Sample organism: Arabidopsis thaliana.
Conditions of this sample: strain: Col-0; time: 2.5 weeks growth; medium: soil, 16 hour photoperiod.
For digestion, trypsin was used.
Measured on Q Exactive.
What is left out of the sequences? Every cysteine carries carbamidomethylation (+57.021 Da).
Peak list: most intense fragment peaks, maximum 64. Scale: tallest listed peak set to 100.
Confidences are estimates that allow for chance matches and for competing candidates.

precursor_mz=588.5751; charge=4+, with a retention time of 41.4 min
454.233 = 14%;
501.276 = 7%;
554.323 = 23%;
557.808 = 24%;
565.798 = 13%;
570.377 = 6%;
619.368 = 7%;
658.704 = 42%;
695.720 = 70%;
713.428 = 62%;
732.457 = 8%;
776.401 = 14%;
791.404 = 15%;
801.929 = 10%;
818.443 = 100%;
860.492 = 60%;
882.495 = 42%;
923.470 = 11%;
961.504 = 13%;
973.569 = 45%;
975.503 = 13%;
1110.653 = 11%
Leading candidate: TFEPIKPEDLAHLFPNELIK 90%
PTMs: none | Mass error: +6.0 ppm | Bonds covered: 7 of 19 | Measured neutral mass: 2350.271 Da | Stretches of unproven order: T1-E3, P4-I5, P7-A11, P15-K20
Annotation:
454.233 = 14% internal PNEL;
501.276 = 7% unknown;
554.323 = 23% unknown;
557.808 = 24% unknown;
565.798 = 13% unknown;
570.377 = 6% unknown;
619.368 = 7% unknown;
658.704 = 42% y17+++;
695.720 = 70% unknown;
713.428 = 62% y6+;
732.457 = 8% unknown;
776.401 = 14% unknown;
791.404 = 15% unknown;
801.929 = 10% unknown;
818.443 = 100% y14++;
860.492 = 60% y7+;
882.495 = 42% y15++;
923.470 = 11% unknown;
961.504 = 13% unknown;
973.569 = 45% y8+;
975.503 = 13% unknown;
1110.653 = 11% y9+